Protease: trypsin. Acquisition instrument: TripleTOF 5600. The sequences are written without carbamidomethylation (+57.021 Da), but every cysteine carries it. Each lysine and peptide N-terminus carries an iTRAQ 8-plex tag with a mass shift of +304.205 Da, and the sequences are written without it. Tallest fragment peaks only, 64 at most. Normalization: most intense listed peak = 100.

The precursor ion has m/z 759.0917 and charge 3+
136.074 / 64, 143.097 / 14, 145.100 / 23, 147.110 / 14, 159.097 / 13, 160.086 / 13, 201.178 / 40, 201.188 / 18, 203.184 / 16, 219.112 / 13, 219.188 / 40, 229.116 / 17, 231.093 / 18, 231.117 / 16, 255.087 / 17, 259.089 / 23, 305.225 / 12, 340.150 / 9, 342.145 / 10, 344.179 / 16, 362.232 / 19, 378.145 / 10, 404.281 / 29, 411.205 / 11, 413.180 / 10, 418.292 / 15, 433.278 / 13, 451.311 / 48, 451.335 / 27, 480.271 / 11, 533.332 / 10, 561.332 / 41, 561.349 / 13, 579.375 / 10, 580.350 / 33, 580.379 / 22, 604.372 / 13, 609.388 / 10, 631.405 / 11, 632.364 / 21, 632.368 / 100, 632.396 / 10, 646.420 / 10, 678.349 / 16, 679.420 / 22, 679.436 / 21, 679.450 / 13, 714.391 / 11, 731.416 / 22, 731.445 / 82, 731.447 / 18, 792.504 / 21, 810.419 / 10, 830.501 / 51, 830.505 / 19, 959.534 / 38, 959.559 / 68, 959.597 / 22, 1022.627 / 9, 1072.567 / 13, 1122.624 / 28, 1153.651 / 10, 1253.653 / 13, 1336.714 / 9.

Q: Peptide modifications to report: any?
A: No, none to report.

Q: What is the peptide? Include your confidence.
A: GAQAVVEYMTELVEK
Match confidence: 99%

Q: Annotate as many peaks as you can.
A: 136.074 (imm(Y)); 362.232 (b1); 433.278 (b2); 451.311 (y1); 533.332 (a3); 561.332 (b3); 580.350 (y2); 604.372 (a4); 632.368 (b4); 679.436 (y3); 731.445 (b5); 792.504 (y4); 830.505 (b6); 959.534 (b7); 1122.624 (b8); 1153.651 (y7); 1253.653 (b9); 1336.714 (b10-H2O)

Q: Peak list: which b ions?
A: b1, b2, b3, b4, b5, b6, b7, b8 and b9.

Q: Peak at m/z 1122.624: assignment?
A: m/z 1122.624 corresponds to b8, i.e. the first 8 residues (GAQAVVEY), charge 1+.

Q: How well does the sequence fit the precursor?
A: m/z calculated: 759.0870. Resulting error: +6.2 ppm.